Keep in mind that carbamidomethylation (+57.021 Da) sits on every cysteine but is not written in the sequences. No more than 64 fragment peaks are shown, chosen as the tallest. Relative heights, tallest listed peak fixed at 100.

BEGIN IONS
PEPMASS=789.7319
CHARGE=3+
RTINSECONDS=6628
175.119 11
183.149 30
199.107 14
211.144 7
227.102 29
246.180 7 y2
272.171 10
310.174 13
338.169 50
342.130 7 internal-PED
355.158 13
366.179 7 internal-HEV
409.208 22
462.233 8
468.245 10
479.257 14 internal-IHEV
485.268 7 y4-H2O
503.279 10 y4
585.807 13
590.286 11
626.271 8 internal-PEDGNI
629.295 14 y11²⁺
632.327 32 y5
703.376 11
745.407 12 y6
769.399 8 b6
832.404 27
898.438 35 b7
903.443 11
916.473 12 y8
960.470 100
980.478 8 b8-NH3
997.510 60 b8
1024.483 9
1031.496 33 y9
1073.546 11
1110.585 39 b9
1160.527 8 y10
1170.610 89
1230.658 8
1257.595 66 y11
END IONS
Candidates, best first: {"YNQLIHEVIPEDGNIEEQVK": "high, 99%"}
Mass error: -0.6 ppm | Matched intensity: 43% | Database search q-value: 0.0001 | Source protein: High molecular weight rhoptry protein 2 (RhopH2, A0A509AKZ5) | Protein positions: 301-320 | Protein's organism: Plasmodium berghei | Precursor neutral mass: 2366.174 Da | Order not fixed by the main ion series: Y1-H6, G13-N14, E17-Q18, V19-K20

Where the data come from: Proteolytic enzyme: trypsin. What were the spectra measured on? Q Exactive Plus.